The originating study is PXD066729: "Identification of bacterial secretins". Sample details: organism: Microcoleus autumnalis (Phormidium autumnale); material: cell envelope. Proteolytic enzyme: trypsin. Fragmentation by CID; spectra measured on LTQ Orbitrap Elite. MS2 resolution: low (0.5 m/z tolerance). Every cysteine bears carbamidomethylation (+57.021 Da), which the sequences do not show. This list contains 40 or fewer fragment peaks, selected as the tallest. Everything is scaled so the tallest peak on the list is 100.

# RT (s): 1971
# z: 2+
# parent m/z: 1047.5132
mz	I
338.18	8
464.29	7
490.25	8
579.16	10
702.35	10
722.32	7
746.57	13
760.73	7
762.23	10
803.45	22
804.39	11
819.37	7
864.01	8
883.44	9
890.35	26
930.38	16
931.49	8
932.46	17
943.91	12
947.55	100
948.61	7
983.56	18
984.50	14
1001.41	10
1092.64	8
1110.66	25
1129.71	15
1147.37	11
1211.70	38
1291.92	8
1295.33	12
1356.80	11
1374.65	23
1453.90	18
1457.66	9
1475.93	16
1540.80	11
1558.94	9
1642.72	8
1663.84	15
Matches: {"LAM[Oxidation]VSTTYTYGSGSNSGLLR": 0.90}
Modified residues: oxidation on M3
Formula: C89H144N24O32S
Calculated mass: 2093.0099 Da
Precursor mass error: +0.9 ppm
Matched intensity: 68%
Backbone bonds with an ion: 9 of 19
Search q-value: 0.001
Protein: Lipoprotein (MXAN_0962, Q1DDQ0)
Observed mass: 2093.012 Da
Fragment annotation:
490.25	a5+
702.35	b7-H2O+
746.57	y7+
803.45	y8+
804.39	y8+ 13C
883.44	b8+
890.35	y9+
930.38	y10-NH3+
931.49	y10-NH3+ 13C
947.55	y10+
948.61	y10+ 13C
1092.64	y11-H2O+
1110.66	y11+
1129.71	b10-H2O+
1147.37	b10+
1211.70	y12+
1356.80	y13-H2O+
1374.65	y13+
1457.66	y14-H2O+
1475.93	y14+
1558.94	y15-H2O+
1663.84	y16+